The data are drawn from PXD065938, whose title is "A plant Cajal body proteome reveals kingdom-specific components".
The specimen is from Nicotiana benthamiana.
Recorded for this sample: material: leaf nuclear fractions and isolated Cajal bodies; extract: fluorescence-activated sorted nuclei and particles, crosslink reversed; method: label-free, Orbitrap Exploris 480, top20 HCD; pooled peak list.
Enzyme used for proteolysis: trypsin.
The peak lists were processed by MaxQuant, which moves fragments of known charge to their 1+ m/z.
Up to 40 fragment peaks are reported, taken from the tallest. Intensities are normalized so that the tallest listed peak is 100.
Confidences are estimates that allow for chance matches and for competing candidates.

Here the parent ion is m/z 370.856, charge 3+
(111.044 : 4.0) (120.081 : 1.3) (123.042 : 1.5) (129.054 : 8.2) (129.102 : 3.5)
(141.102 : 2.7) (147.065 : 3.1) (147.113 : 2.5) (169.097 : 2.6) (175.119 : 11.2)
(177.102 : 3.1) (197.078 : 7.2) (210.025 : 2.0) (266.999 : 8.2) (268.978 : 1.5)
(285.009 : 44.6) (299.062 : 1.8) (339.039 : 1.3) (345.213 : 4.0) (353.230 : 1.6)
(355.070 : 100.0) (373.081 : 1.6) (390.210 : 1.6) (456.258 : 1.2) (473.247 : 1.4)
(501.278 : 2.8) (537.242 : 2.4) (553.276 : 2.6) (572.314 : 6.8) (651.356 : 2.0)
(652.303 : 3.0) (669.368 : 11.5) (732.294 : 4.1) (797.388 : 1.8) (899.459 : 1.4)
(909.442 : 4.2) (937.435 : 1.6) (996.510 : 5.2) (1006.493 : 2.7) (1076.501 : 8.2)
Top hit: NPARPDDPTK
Conf.: 90%
Modified residues: none
Cleavages seen: 4 of 9
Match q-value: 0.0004
Neutral mass: 1109.546 Da
Peak identities: y1 = 147.113, y3 = 345.213, y8 = 899.459, y9 = 996.510, y1-18 = 129.102